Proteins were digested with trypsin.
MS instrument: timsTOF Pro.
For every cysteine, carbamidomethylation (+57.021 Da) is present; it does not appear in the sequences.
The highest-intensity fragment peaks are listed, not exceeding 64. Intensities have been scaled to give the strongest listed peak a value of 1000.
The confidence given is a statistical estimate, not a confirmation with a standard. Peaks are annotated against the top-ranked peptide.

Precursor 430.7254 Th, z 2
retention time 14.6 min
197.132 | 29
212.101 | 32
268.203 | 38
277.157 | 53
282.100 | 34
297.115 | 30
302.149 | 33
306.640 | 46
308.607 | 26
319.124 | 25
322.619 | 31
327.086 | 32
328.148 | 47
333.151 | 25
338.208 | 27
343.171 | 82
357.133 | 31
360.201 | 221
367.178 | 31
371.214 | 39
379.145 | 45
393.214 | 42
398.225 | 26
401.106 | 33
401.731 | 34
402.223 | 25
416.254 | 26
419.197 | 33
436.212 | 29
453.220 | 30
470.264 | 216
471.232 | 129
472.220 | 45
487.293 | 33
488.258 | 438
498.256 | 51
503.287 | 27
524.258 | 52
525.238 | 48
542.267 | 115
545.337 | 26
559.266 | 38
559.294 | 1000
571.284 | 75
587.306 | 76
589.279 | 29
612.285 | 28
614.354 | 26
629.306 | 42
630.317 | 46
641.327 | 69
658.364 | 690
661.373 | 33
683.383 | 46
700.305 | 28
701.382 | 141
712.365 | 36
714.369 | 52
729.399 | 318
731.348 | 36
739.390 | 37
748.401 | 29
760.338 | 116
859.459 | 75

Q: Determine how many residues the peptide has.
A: Residues: 8.

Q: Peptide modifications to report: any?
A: No, none.

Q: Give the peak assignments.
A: 360.201 is y3; 488.258 is y4; 559.294 is y5; 658.364 is y6; 729.399 is y7; 343.171 is y3-NH3; 471.232 is y4-NH3; 542.267 is y5-NH3

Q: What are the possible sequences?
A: MAVAQANR (near certain)

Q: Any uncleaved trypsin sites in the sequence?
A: Missed sites: 0.